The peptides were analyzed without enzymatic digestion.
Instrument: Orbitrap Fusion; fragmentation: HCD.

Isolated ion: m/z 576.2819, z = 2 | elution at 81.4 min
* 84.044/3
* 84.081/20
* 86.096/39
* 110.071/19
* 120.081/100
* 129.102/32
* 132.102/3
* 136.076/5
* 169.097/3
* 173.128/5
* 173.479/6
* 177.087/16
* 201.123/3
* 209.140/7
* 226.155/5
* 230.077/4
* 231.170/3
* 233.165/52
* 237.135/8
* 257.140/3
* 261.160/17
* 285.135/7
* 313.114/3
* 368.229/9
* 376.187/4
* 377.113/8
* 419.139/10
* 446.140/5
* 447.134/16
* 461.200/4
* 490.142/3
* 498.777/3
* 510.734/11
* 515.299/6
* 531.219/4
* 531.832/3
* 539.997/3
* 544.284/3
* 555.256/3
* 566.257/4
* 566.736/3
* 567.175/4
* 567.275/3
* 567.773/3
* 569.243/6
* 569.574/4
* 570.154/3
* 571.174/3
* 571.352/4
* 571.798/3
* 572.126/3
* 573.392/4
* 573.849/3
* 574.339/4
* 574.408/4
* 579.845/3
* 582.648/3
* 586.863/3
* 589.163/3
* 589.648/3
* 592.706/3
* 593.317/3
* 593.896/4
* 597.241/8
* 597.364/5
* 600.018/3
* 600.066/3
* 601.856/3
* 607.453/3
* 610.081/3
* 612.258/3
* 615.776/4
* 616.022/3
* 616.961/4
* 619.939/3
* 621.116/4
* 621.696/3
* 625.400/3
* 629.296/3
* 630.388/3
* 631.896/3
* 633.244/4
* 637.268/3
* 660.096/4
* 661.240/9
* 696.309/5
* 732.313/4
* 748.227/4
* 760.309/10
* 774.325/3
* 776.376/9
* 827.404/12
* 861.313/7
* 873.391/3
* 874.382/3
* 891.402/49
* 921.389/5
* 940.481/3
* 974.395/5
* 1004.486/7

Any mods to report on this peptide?
Yes. To report: oxidation on M5.

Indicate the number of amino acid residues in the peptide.
Number of residues: 9.

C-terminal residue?
It is leucine or isoleucine (L/I).

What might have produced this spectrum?
FLDNM[+15.9949]FHVL, 99%

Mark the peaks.
86.10 imm L/I, 110.07 imm H, 120.08 imm F, 132.10 y1, 209.14 internal HV-CO, 230.08 internal DN, 231.17 y2, 233.17 a2, 237.14 internal HV, 257.14 internal FH-CO, 261.16 b2, 285.14 internal FH, 368.23 y3, 376.19 b3, 377.11 internal DNM[+15.9949], 461.20 b7 2+, 510.73 b8 2+, 515.30 y4, 544.28 prec-CH4SO 2+, 567.28 prec-H2O 2+, 567.77 prec-NH3 2+, 637.27 b5, 776.38 y6, 827.40 y7-CH4SO, 873.39 y7-H2O, 874.38 y7-NH3, 891.40 y7, 921.39 b7, 1004.49 y8

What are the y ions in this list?
y1, y2, y3, y4, y6, y7 and y8.